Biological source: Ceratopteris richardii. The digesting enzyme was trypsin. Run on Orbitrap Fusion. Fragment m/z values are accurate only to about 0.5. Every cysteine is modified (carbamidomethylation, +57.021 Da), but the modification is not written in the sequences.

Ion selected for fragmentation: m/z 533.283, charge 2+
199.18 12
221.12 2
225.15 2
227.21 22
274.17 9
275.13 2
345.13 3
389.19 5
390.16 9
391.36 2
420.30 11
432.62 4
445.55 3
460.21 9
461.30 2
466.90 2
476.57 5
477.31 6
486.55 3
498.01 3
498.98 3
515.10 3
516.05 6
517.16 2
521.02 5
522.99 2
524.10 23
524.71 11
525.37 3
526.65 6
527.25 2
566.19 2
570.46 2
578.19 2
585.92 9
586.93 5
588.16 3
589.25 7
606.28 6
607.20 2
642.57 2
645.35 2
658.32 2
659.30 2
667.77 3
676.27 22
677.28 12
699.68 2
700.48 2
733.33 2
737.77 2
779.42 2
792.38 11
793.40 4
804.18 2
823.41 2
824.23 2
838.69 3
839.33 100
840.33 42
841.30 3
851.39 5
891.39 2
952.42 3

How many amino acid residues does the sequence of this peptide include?
9 residues.

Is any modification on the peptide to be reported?
No, none.

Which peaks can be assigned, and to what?
a2 199.18
b2 227.21
y2 274.17
y3 389.19
b3 390.16
b3 13C 391.36
y7^2 420.30
y4 460.21
y4 13C 461.30
b4 477.31
precursor-H2O^2 524.10
y5 589.25
b5 606.28
b5 13C 607.20
y6 676.27
b7 792.38
b7 13C 793.40
y7 839.33
y7 13C 840.33
b8 891.39
y8 952.42

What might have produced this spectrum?
ILYSEADVR - 0.99

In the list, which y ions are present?
y2, y3, y4, y5, y6, y7 and y8.

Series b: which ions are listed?
b2, b3, b4, b5, b7 and b8.

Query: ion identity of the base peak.
The identity of the m/z 839.33 peak is y7: the last 7 residues (YSEADVR), charge 1+.